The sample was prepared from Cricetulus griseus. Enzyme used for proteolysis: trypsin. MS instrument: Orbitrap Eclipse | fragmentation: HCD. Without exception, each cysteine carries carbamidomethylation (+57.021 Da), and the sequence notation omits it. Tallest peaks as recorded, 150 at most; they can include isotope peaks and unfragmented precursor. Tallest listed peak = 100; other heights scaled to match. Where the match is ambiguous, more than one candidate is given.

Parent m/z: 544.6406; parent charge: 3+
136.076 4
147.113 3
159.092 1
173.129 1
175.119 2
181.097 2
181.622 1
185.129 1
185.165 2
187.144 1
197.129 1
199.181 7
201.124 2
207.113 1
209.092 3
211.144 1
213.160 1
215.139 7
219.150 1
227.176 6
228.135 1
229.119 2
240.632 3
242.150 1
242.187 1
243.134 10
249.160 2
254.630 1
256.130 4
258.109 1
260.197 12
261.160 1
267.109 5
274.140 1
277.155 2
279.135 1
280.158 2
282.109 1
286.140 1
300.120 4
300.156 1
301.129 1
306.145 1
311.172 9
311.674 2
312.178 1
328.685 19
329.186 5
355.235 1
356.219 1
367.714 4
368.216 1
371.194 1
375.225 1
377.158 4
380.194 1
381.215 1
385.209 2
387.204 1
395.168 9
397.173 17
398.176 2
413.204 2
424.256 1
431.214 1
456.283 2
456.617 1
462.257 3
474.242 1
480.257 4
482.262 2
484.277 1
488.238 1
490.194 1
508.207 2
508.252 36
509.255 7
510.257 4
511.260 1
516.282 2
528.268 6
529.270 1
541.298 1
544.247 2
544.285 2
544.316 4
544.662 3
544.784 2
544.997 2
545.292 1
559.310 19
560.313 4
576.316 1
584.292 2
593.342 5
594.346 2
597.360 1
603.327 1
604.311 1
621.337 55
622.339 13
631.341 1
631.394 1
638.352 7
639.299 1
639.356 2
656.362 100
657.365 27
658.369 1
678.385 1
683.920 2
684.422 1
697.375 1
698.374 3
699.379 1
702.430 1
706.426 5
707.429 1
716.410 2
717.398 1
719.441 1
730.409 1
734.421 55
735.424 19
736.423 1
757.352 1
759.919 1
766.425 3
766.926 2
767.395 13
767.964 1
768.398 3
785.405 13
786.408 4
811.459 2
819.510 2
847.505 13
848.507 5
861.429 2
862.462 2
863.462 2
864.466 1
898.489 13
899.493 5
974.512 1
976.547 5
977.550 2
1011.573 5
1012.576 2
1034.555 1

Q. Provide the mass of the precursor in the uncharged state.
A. 1630.900 Da, i.e. (m/z − 1.00728) × 3.

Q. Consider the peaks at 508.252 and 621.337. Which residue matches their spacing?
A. Subtraction gives 113.085, which matches the residue mass of leucine or isoleucine (L/I) (113.084).

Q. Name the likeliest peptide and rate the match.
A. HEQILILEPPSDLK
How sure: secure
Lower-ranked matches: none close

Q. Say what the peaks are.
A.
147.113 → y1
199.181 → int(IL-CO)
201.124 → int(DL-CO)
215.139 → int(LE-CO)
227.176 → int(IL)
229.119 → int(DL)
242.150 → int(QI)
242.187 → y2-H2O
243.134 → int(LE)
254.630 → b4^2
258.109 → int(EQ)
260.197 → y2
267.109 → b2
280.158 → y5^2
282.109 → int(PSD-H2O)
300.120 → int(PSD)
311.172 → b5^2
311.674 → b5^2 isotope
312.178 → b5^2 2nd isotope
328.685 → y6^2
329.186 → y6^2 isotope
355.235 → int(QIL)
356.219 → int(ILE)
367.714 → b6^2
368.216 → b6^2 isotope
371.194 → int(EQI)
375.225 → y3
377.158 → b3-H2O
395.168 → b3
397.173 → int(PPSD)
398.176 → int(PPSD) isotope
413.204 → int(PSDL)
424.256 → b7^2
462.257 → y4
480.257 → a4
484.277 → int(EQIL)
508.252 → b4
509.255 → b4 isotope
510.257 → int(PPSDL)
511.260 → int(PPSDL) isotope
541.298 → y5-H2O
559.310 → y5
560.313 → y5 isotope
593.342 → a5
594.346 → a5 isotope
603.327 → b5-H2O
604.311 → b5-NH3
621.337 → b5
622.339 → b5 isotope
638.352 → y6-H2O
639.356 → y6-H2O isotope
656.362 → y6
657.365 → y6 isotope
658.369 → y6 2nd isotope
706.426 → a6
707.429 → a6 isotope
716.410 → b6-H2O
717.398 → b6-NH3
734.421 → b6
735.424 → b6 isotope
736.423 → b6 2nd isotope
767.395 → y7-H2O
768.398 → y7-H2O isotope
785.405 → y7
786.408 → y7 isotope
819.510 → a7
847.505 → b7
848.507 → b7 isotope
898.489 → y8
899.493 → y8 isotope
976.547 → b8
977.550 → b8 isotope
1011.573 → y9
1012.576 → y9 isotope

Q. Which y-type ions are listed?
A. y1, y2, y3, y4, y5, y6, y7, y8 and y9.